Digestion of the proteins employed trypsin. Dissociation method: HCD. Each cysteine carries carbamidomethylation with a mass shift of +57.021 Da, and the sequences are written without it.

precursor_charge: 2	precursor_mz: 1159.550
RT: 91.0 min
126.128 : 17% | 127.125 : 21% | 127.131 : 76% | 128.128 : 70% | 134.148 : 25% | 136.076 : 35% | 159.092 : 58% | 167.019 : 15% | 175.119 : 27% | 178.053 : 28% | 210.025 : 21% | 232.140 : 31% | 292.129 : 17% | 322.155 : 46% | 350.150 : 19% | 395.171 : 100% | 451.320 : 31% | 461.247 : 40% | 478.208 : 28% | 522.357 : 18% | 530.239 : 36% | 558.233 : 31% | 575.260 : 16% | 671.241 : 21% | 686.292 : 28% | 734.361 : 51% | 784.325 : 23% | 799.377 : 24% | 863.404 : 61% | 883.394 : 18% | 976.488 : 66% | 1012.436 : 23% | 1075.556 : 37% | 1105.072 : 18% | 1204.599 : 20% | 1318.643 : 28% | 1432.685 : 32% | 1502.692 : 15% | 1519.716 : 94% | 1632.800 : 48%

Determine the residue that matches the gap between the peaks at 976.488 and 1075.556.
Gap: 99.068 | Match: valine (V) | Residue mass: 99.068

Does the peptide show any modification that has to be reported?
Yes, it has cyclisation to pyroglutamate on the N-terminus.

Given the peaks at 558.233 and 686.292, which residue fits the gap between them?
The peaks are 128.059 apart, matching glutamine (Q) with residue mass 128.059.

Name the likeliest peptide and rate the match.
* (pyro)-QPWYQLSNNEVIECITQGR, near certain, 99%

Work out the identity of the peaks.
y1 = 175.119; y2 = 232.140; y4 = 461.247; y6 = 734.361; y7 = 863.404; y8 = 976.488; y9 = 1075.556; y10 = 1204.599; y11 = 1318.643; y12 = 1432.685; y13 = 1519.716; y14 = 1632.800; b3 = 395.171; b4 = 558.233; b5 = 686.292; b6 = 799.377; y13-NH3 = 1502.692; a4 = 530.239; YQ internal = 292.129; WY-CO internal = 322.155; WY internal = 350.150; WYQ internal = 478.208; PWYQ internal = 575.260; immonium Y = 136.076; immonium W = 159.092

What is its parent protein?
BDNF/NT-3 growth factors receptor (Ntrk2, P15209, Mus musculus), residues 751 to 769.

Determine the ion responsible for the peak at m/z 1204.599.
The peak at m/z 1204.599 comes from y10, that is, the last 10 residues (EVIECITQGR), charge 1+.

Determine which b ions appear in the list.
b3, b4, b5 and b6.

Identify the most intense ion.
Assignment for m/z 395.171: b3, i.e. the first 3 residues (QPW), charge 1+.